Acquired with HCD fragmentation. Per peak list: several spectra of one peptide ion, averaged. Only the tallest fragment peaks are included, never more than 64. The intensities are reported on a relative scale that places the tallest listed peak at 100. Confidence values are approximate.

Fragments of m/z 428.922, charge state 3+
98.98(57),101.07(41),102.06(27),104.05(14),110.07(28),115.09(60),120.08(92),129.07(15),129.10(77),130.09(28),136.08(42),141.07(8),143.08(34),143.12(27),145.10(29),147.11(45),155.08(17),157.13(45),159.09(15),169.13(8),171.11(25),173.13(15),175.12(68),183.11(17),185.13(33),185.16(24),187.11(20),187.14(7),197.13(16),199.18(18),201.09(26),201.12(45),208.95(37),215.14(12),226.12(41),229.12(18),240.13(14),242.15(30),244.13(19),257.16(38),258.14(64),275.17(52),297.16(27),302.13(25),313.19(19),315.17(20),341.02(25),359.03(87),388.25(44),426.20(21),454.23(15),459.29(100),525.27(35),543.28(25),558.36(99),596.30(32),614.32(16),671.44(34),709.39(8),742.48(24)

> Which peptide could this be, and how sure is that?
AATAEVAIVAIQK, 99%

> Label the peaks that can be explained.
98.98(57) ?,101.07(41) Q immonium,102.06(27) E immonium,104.05(14) ?,110.07(28) ?,115.09(60) a_2,120.08(92) ?,129.07(15) ?,129.10(77) y_1-H2O,130.09(28) y_1-NH3,136.08(42) ?,141.07(8) ?,143.08(34) b_2,143.12(27) int VA-CO,145.10(29) ?,147.11(45) y_1,155.08(17) ?,157.13(45) int AI-CO,159.09(15) ?,169.13(8) ?,171.11(25) int VA,173.13(15) ?,175.12(68) ?,183.11(17) ?,185.13(33) int AI,185.16(24) ?,187.11(20) ?,187.14(7) ?,197.13(16) ?,199.18(18) ?,201.09(26) int AE,201.12(45) int EV-CO,208.95(37) ?,215.14(12) ?,226.12(41) b_3-H2O,229.12(18) int EV,240.13(14) ?,242.15(30) int IQ,244.13(19) b_3,257.16(38) y_2-H2O,258.14(64) y_2-NH3,275.17(52) y_2,297.16(27) b_4-H2O,302.13(25) int TAE,313.19(19) int AIQ,315.17(20) b_4,341.02(25) ?,359.03(87) ?,388.25(44) y_3,426.20(21) b_5-H2O,454.23(15) ?,459.29(100) y_4,525.27(35) b_6-H2O,543.28(25) b_6,558.36(99) y_5,596.30(32) b_7-H2O,614.32(16) b_7,671.44(34) y_6,709.39(8) b_8-H2O,742.48(24) y_7

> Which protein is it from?
Uncharacterized Na(+)/H(+) exchanger YjcE (yjcE, P32703), residues 440 to 452.